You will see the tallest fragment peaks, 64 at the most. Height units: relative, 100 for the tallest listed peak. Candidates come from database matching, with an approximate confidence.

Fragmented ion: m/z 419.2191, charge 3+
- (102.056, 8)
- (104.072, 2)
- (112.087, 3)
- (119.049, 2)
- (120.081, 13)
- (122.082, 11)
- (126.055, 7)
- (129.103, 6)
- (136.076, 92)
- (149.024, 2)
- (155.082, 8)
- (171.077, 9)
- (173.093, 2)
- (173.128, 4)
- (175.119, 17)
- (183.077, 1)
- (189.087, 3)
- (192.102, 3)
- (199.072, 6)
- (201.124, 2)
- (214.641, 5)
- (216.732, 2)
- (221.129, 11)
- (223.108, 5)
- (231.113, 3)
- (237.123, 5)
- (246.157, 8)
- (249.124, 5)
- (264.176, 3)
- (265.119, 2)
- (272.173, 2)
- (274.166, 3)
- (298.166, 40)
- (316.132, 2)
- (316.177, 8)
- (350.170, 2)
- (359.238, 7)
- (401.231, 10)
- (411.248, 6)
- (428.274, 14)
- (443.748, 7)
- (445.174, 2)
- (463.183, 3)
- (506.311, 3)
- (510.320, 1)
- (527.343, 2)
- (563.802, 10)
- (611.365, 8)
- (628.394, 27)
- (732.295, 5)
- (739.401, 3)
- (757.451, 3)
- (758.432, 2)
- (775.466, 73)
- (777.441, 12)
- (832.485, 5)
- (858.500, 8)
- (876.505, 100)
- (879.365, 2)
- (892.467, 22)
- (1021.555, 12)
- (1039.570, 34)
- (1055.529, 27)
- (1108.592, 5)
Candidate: ESYTFTVPRR
Match probability: 99%
Mods: none; Molecular formula: C56H86N16O17; Theoretical neutral mass: 1254.6357 Da; Mass error: -0.2 ppm; Intensity explained: 68%; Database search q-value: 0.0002; Source protein: Cadherin-1 (CDH1, P12830); Residues: 35-44
Peak identities:
- (102.056, 8) "a1"
- (104.072, 2) "unknown"
- (112.087, 3) "imm R-NH3"
- (119.049, 2) "unknown"
- (120.081, 13) "imm F"
- (122.082, 11) "unknown"
- (126.055, 7) "unknown"
- (129.103, 6) "unknown"
- (136.076, 92) "imm Y"
- (149.024, 2) "unknown"
- (155.082, 8) "unknown"
- (171.077, 9) "unknown"
- (173.093, 2) "unknown"
- (173.128, 4) "internal TV-CO"
- (175.119, 17) "y1"
- (183.077, 1) "unknown"
- (189.087, 3) "a2"
- (192.102, 3) "unknown"
- (199.072, 6) "b2-H2O"
- (201.124, 2) "internal TV"
- (214.641, 5) "y3(2+)"
- (216.732, 2) "unknown"
- (221.129, 11) "internal TF-CO"
- (223.108, 5) "unknown"
- (231.113, 3) "internal TF-H2O"
- (237.123, 5) "internal YT-CO"
- (246.157, 8) "unknown"
- (249.124, 5) "internal TF"
- (264.176, 3) "y4(2+)"
- (265.119, 2) "internal YT"
- (272.173, 2) "unknown"
- (274.166, 3) "unknown"
- (298.166, 40) "unknown"
- (316.132, 2) "unknown"
- (316.177, 8) "unknown"
- (350.170, 2) "internal TFT"
- (359.238, 7) "unknown"
- (401.231, 10) "unknown"
- (411.248, 6) "y3-NH3"
- (428.274, 14) "y3"
- (443.748, 7) "unknown"
- (445.174, 2) "unknown"
- (463.183, 3) "b4-H2O"
- (506.311, 3) "unknown"
- (510.320, 1) "y4-NH3"
- (527.343, 2) "y4"
- (563.802, 10) "y9(2+)"
- (611.365, 8) "y5-NH3"
- (628.394, 27) "y5"
- (732.295, 5) "unknown"
- (739.401, 3) "unknown"
- (757.451, 3) "y6-H2O"
- (758.432, 2) "y6-NH3"
- (775.466, 73) "y6"
- (777.441, 12) "unknown"
- (832.485, 5) "unknown"
- (858.500, 8) "y7-H2O"
- (876.505, 100) "y7"
- (879.365, 2) "unknown"
- (892.467, 22) "unknown"
- (1021.555, 12) "y8-H2O"
- (1039.570, 34) "y8"
- (1055.529, 27) "unknown"
- (1108.592, 5) "y9-H2O"

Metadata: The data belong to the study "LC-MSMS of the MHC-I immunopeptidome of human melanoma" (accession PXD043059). Taxonomy: Homo sapiens. The samples were not digested with a protease. The mass spectrometer used for acquisition was orbitrap.